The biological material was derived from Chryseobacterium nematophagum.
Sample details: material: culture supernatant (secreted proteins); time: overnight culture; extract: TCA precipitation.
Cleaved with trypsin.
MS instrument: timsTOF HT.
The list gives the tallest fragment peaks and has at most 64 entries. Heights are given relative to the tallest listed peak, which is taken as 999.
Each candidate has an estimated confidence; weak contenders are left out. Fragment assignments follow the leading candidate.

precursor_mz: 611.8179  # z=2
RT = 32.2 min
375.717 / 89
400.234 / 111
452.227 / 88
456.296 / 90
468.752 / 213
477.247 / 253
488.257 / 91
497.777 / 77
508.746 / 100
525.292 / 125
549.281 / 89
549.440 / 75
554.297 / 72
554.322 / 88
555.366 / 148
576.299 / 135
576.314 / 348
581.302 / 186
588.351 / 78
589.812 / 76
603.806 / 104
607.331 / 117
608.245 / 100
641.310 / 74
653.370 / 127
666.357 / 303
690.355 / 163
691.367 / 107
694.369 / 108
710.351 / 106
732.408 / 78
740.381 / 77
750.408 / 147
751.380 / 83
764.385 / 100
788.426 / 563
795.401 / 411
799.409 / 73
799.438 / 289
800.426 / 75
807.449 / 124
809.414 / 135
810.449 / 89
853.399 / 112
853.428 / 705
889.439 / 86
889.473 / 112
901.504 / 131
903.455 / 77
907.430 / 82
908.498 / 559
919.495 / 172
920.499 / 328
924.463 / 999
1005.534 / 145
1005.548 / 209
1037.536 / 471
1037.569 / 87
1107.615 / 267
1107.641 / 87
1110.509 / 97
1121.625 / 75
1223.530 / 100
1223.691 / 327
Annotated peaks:
477.247 y4
576.314 y5
690.355 y6
853.428 y7
924.463 y8
1037.536 y9
907.430 y8-17
Top hit: GQIAYNVC(+57.02)GIK (confidence 0.99)
Modifications: carbamidomethylation on C8
Calculated mass: 1221.6176 Da
Error: +3.0 ppm
Intensity explained: 27%
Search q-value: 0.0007
From protein: Peptidase M28 (D1632_03190, A0A3M7LE16)
Observed mass: 1221.621 Da
Residues the ladder does not order: G1-Q2, C8-K11